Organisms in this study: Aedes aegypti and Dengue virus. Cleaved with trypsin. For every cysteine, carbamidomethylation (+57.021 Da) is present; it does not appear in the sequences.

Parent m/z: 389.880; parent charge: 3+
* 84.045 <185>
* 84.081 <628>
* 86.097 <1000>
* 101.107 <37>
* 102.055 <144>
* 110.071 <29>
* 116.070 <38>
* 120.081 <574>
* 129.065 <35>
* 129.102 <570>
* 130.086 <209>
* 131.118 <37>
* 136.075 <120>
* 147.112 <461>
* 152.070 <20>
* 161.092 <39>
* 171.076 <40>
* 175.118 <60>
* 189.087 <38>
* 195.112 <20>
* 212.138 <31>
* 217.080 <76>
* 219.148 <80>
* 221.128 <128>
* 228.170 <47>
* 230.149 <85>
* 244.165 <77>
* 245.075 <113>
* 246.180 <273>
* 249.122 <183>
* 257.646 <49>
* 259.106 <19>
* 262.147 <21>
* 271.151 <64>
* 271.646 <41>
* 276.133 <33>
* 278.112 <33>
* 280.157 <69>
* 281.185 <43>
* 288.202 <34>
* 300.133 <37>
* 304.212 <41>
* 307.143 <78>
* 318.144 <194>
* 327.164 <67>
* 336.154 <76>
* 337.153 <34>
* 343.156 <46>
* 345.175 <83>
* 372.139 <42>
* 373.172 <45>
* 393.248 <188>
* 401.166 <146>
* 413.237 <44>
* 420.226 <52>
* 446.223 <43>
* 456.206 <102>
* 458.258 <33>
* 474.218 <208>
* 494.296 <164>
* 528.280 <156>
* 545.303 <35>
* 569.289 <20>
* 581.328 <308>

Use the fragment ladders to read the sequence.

Charge 3+ and m/z 389.880 put the neutral mass of the precursor at 1166.618 Da.

Here is the y series, read from the C-terminus and starting from water plus a proton (19.018):
y1 147.112: +128.094 = K
y2 246.180: +99.068 = V
y3 393.248: +147.068 = F
y4 494.296: +101.048 = T
y5 581.328: +87.032 = S
The gap from the last y ion to the whole peptide (MH+) is 586.30, which corresponds to a gap, not read here

Reading from the N-terminal end, the b series starts at a proton (1.007):
b2 230.149: +229.142 = a gap (could be K + T, in either order)
b3 345.175: +115.026 = D
b4 474.218: +129.043 = E

Joining the ladders at b 474.218 and y 581.328: 113.09 = L/I

That gives [229.142 Da]DELSTFVK; these steps do not settle the rest. I and L are not distinguished.

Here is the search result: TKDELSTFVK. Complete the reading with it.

Gap 229.142 -> TK (229.143)
Calculated mass 1166.618 Da; observed 1166.618 Da.

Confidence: 0.99
Peak labels:
  84.045 imm(E-18)
  84.081 imm(K-17)
  86.097 imm(L/I)
  101.107 imm(K)
  102.055 imm(E)
  120.081 imm(F)
  129.102 y1-18
  130.086 y1-17
  147.112 y1
  161.092 internal-ST-28
  171.076 internal-ST-18
  189.087 internal-ST
  212.138 b2-18
  217.080 internal-DE-28
  221.128 internal-TF-28
  228.170 y2-18
  230.149 b2
  245.075 internal-DE
  246.180 y2
  249.122 internal-TF
  318.144 internal-STF-18
  327.164 b3-18
  336.154 internal-STF
  345.175 b3
  373.172 internal-KDE
  393.248 y3
  446.223 a4
  456.206 b4-18
  474.218 b4
  494.296 y4
  569.289 b5-18
  581.328 y5